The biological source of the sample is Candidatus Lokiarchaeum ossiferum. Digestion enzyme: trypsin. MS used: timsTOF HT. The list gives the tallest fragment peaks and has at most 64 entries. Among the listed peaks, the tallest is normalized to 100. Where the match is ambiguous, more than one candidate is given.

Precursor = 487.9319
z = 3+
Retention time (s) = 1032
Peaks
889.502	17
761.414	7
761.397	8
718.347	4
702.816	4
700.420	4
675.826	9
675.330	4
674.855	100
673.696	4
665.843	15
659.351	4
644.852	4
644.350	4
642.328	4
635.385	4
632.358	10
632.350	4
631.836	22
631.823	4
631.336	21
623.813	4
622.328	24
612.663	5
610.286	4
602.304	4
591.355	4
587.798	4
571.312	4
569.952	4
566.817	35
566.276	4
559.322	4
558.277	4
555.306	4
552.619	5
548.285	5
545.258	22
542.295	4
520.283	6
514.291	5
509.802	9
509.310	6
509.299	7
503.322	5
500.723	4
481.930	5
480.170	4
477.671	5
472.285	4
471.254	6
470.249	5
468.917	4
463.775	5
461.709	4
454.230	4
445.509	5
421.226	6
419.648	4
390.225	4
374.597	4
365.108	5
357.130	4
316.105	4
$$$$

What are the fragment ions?
y(5) (503.322), y(6) +E (632.358), y(7) +E (761.397), y(8) +K (889.502), y(9)++ +K (509.299), y(10)++ +D (566.817), y(11)++ +E (631.336), y(11)+++ (421.226), y(12)++ +S (674.855), b(10)++ (566.276), y(11)-H2O++ (622.328), y(12)-H2O++ (665.843), precursor-H2O+++ (481.930), y(11)++ isotope (631.836)

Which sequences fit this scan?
{"LSEDKKEEATALK": 0.99}